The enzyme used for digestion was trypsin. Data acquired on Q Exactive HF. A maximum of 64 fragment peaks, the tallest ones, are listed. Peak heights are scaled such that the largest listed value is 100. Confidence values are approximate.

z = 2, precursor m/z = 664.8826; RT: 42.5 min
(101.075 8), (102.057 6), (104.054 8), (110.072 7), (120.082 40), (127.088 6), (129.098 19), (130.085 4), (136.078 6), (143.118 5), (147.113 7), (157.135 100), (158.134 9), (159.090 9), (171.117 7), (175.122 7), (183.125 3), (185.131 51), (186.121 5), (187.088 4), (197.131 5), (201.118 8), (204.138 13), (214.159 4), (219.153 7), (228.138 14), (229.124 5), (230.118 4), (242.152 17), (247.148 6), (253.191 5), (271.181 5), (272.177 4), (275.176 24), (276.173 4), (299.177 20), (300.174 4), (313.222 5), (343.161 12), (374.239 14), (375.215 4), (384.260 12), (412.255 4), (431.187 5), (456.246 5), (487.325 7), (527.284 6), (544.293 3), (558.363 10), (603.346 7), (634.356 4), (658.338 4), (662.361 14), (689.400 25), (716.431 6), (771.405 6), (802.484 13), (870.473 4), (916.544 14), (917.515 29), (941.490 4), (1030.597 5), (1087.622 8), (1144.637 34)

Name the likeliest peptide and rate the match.
ALGGLDIMALVAGK, probability 99%

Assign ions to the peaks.
157.135 → a2
185.131 → b2
1144.637 → y12
917.515 → y9
689.400 → y7
275.176 → y3
299.177 → b4
242.152 → b3
374.239 → y4
204.138 → y2
802.484 → y8
343.161 → int GGLD
384.260 → a5
558.363 → y6
104.054 → imm. M
1087.622 → y11
487.325 → y5
147.113 → y1
771.405 → b8
527.284 → b6
1030.597 → y10
130.085 → y1-NH3
214.159 → a3
412.255 → b5

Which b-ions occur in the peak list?
b2, b3, b4, b5, b6 and b8.

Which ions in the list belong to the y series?
y1, y2, y3, y4, y5, y6, y7, y8, y9, y10, y11 and y12.